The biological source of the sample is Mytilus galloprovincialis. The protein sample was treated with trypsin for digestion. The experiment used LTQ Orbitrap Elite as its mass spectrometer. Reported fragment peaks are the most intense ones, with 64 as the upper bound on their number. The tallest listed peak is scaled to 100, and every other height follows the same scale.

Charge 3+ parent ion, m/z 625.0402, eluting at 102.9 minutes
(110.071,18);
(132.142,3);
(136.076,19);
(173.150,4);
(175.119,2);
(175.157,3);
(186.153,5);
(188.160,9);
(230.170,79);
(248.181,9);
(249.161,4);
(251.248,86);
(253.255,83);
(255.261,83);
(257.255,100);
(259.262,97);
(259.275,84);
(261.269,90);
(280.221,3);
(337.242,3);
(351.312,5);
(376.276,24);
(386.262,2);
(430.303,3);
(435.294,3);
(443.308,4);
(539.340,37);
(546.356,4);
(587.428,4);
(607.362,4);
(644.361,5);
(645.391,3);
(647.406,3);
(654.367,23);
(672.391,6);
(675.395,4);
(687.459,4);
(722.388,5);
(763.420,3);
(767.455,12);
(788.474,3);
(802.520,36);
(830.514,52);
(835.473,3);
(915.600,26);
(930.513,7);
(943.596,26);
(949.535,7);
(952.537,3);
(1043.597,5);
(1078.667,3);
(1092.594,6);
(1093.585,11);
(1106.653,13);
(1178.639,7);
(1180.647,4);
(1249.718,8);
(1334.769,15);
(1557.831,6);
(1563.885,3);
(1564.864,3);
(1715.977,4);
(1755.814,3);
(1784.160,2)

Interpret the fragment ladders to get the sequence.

The precursor ion at m/z 625.0402 carries charge 3+, so its neutral mass is 1872.099 Da.

y series from the C-terminal end, starting value H2O + H+ (19.018):
y1 376.276: +357.258 = K(+229.16)
y2 539.340: +163.064 = Y
y3 654.367: +115.027 = D
y4 767.455: +113.088 = L/I
y5 930.513: +163.058 = Y
y6 1043.597: +113.084 = L/I
From the end of the y ladder to the whole peptide (MH+): 829.51 = a stretch of undetermined residues

For the b series, read from the N-terminus and start from a proton (1.007):
b1 587.428: +586.421 = K(+229.16) with the terminal +229.16
b3 830.514: +243.086 = possibly D + Q, or E + N, or G + W (order not shown)
b4 943.596: +113.082 = L/I
b5 1106.653: +163.057 = Y
b7 1334.769: +228.116 = possibly D + L/I, or E + V (order not shown)
Difference between MH+ less water and the last b ion: 520.33 = possibly K(+229.16) + Y (order not shown)

Together the steps give (+229.16)-K(+229.16)[gap 243.086]LYLDYK(+229.16), with each open stretch written as its mass. Any L could be I.

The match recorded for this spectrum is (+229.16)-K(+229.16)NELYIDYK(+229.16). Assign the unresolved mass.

NE weighs 243.086, for the gap of 243.086.
Calculated mass 1872.097 Da; observed 1872.099 Da.

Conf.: confident
Peak identities:
| m/z | ion |
|---|---|
| 376.28 | y1+ |
| 539.34 | y2+ |
| 654.37 | y3+ |
| 767.46 | y4+ |
| 930.51 | y5+ |
| 1043.60 | y6+ |
| 587.43 | b1+ |
| 830.51 | b3+ |
| 943.60 | b4+ |
| 1106.65 | b5+ |
| 1334.77 | b7+ |
| 802.52 | a3+ |
| 915.60 | a4+ |
| 1078.67 | a5+ |
| 136.08 | Y immonium |
| 230.17 | cleaved tag |